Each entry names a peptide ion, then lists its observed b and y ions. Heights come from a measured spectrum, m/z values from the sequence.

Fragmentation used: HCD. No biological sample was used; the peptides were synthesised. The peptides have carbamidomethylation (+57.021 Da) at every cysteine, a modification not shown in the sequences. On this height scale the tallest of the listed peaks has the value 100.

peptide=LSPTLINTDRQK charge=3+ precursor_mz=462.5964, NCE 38
138.09 ... 3 y2^2
147.11 ... 11 y1
201.12 ... 31 b2
216.14 ... 7 y3^2
275.17 ... 3 y2
298.18 ... 1 b3
324.18 ... 3 y5^2
381.20 ... 14 y6^2
399.22 ... 4 b4
431.27 ... 36 y3
437.74 ... 22 y7^2
494.28 ... 14 y8^2
544.81 ... 17 y9^2
546.30 ... 17 y4
593.33 ... 7 y10^2
636.85 ... 2 y11^2
647.35 ... 32 y5
761.39 ... 100 y6
874.47 ... 65 y7
987.56 ... 25 y8
1088.61 ... 20 y9

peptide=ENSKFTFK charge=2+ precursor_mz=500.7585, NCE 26
147.11 ... 95 y1
244.09 ... 25 b2
294.18 ... 50 y2
331.12 ... 7 b3
335.70 ... 2 y5^2
379.22 ... 26 y6^2
395.23 ... 50 y3
436.24 ... 64 y7^2
459.22 ... 5 b4
542.30 ... 94 y4
606.29 ... 8 b5
670.39 ... 31 y5
707.34 ... 15 b6
757.42 ... 100 y6
854.40 ... 25 b7
871.47 ... 11 y7

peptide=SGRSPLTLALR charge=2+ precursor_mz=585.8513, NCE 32
175.12 ... 100 y1
288.20 ... 9 y2
301.16 ... 15 b3
359.24 ... 6 y3
573.37 ... 11 y5
699.38 ... 9 b7
783.51 ... 35 y7
812.46 ... 10 b8
870.54 ... 33 y8
883.50 ... 23 b9
996.58 ... 19 b10

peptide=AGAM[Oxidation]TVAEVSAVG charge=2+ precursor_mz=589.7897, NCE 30
175.11 ... 100 y2
200.10 ... 9 b3
246.14 ... 10 y3
347.14 ... 9 b4
547.25 ... 25 b6
618.29 ... 33 b7
747.33 ... 95 b8
846.40 ... 31 b9
933.43 ... 10 b10
1004.47 ... 17 b11

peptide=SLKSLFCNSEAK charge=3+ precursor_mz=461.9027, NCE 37
147.11 ... 61 y1
201.12 ... 39 b2
218.15 ... 100 y2
329.22 ... 28 b3
347.19 ... 16 y3
354.65 ... 3 y6^2
416.25 ... 34 b4
434.22 ... 60 y4
529.33 ... 53 b5
548.27 ... 65 y5
583.78 ... 3 b10^2
676.40 ... 20 b6
708.30 ... 55 y6
855.37 ... 15 y7
968.45 ... 5 y8
1055.48 ... 13 y9

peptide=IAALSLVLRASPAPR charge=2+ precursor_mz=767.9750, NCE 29
175.12 ... 94 y1
185.13 ... 64 b2
256.17 ... 100 b3
272.17 ... 31 y2
440.26 ... 60 y4
456.28 ... 20 b5
527.29 ... 51 y5
540.34 ... 21 y10^2
569.37 ... 18 b6
583.85 ... 28 y11^2
598.33 ... 67 y6
675.91 ... 21 y13^2
754.43 ... 26 y7
937.62 ... 34 b9
1095.69 ... 58 b11
1263.78 ... 96 b13

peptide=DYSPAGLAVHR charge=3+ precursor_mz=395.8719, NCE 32
175.12 ... 100 y1
241.65 ... 7 y4^2
279.10 ... 19 b2
298.19 ... 5 y5^2
312.18 ... 30 y2
326.70 ... 11 y6^2
410.74 ... 34 y8^2
411.25 ... 40 y3
482.28 ... 51 y4
595.37 ... 20 y5
652.39 ... 74 y6
723.43 ... 77 y7

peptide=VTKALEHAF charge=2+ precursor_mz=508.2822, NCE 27
166.09 ... 19 y1
201.12 ... 40 b2
237.12 ... 24 y2
329.22 ... 6 b3
374.18 ... 23 y3
390.22 ... 74 b7^2
400.26 ... 9 b4
408.22 ... 96 y7^2
425.74 ... 82 b8^2
458.75 ... 100 y8^2
503.22 ... 18 y4
513.34 ... 8 b5
616.31 ... 26 y5
642.38 ... 10 b6
687.35 ... 89 y6
779.44 ... 22 b7
815.44 ... 78 y7
916.49 ... 26 y8